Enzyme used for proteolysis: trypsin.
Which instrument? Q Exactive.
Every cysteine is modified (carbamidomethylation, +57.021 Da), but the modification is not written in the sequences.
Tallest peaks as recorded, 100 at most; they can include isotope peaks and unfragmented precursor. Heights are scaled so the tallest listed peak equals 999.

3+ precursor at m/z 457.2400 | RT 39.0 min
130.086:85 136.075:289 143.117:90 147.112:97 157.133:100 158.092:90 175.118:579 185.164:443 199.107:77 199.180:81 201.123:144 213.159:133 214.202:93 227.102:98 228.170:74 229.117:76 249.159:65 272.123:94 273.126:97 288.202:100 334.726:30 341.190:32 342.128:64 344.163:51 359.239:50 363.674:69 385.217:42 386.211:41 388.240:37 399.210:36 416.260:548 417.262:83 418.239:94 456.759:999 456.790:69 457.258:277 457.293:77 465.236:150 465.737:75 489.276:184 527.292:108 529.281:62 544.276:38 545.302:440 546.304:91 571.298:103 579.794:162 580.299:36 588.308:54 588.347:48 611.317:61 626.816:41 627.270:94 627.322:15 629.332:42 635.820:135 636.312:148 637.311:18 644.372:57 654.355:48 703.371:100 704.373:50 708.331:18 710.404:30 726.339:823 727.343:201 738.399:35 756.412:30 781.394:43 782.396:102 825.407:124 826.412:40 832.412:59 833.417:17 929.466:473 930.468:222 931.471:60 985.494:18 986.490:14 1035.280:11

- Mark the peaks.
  [(175.118, "y1"), (288.202, "y2"), (359.239, "y3"), (416.260, "y4"), (545.302, "y5"), (644.372, "y6"), (985.494, "y9"), (571.298, "y10(2+)"), (635.820, "y11(2+)"), (229.117, "b2"), (385.217, "b3"), (611.317, "b5"), (726.339, "b6"), (363.674, "b6(2+)"), (825.407, "b7"), (158.092, "y1-17"), (527.292, "y5-18"), (626.816, "y11-18(2+)"), (708.331, "b6-18"), (201.123, "a2"), (199.107, "int(PE-28)"), (227.102, "int(PE)"), (342.128, "int(PED)"), (417.262, "y4 iso1"), (546.304, "y5 iso1"), (627.322, "y11-18(2+) iso1"), (727.343, "b6 iso1"), (826.412, "b7 iso1"), (986.490, "y9 iso1")]

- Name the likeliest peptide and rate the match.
  VERPEDVEGALR
Estimated probability: 0.99

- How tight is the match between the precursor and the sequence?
  From the calculated m/z, 457.2405, an error of -1.1 ppm follows.

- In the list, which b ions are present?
  b2, b3, b5, b6 and b7.

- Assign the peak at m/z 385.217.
  m/z 385.217: b3, the first 3 residues (VER), charge 1+.

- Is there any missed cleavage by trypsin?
  The peptide contains none.